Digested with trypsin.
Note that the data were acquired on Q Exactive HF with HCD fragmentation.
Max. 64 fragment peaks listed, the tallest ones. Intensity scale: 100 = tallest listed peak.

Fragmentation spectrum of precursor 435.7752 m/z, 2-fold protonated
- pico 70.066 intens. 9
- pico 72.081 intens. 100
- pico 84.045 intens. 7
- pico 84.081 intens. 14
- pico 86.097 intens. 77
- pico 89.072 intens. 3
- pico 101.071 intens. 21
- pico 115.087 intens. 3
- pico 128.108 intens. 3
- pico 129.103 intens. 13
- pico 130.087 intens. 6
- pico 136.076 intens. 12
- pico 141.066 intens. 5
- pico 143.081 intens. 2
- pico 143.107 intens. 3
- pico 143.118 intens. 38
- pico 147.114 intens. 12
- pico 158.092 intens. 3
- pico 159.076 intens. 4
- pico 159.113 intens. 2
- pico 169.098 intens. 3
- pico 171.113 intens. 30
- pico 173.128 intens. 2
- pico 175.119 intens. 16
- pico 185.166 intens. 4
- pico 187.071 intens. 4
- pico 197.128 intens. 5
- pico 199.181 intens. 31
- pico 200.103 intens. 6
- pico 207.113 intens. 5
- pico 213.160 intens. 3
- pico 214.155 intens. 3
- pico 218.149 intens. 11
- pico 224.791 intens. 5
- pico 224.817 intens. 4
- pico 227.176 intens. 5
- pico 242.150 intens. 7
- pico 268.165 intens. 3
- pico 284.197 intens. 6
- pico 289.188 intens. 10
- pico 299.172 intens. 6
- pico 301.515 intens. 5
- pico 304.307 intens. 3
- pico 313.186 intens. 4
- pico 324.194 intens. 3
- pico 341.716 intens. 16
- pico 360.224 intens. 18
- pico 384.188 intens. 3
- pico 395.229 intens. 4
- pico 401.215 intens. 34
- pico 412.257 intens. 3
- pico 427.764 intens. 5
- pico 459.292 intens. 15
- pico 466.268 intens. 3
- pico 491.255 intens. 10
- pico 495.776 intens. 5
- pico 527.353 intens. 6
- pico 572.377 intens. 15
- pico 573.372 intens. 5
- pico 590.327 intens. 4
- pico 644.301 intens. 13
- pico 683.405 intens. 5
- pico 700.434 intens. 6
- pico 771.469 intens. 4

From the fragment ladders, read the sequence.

The precursor ion at m/z 435.7752 carries charge 2+, so its neutral mass is 869.536 Da.

Beginning at water plus a proton (19.018), read the y ions from the C-terminus:
y1 147.114: +128.096 = K
y2 218.149: +71.035 = A
y3 289.188: +71.039 = A
y4 360.224: +71.036 = A
y5 459.292: +99.068 = V
y6 572.377: +113.085 = L/I
y7 700.434: +128.057 = Q
y8 771.469: +71.035 = A
From the last y ion up to MH+: 99.07 = V

We read the b series from the N-terminus, starting from a proton (1.007):
b2 171.113: +170.106 = maybe A + V, or G + L/I; order not shown
b3 299.172: +128.059 = Q
b4 412.257: +113.085 = L/I

VAQLVAAAK matches; calculated mass 869.533 Da. Telling L from I takes more than these masses.

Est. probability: 0.99
Matched peaks: 72.081 Imm-V, 84.045 Imm-Q-17, 84.081 Imm-K-17, 86.097 Imm-L/I, 101.071 Imm-Q, 115.087 AA-28 internal, 129.103 y1-18, 130.087 y1-17, 143.081 AA internal, 143.118 a2, 147.114 y1, 171.113 b2, 185.166 LV-28 internal, 200.103 AQ internal, 213.160 LV internal, 214.155 QL-28 internal, 218.149 y2, 242.150 QL internal, 284.197 LVA internal, 289.188 y3, 299.172 b3, 313.186 AQL internal, 360.224 y4, 395.229 b4-17, 412.257 b4, 459.292 y5, 572.377 y6, 683.405 y7-17, 700.434 y7, 771.469 y8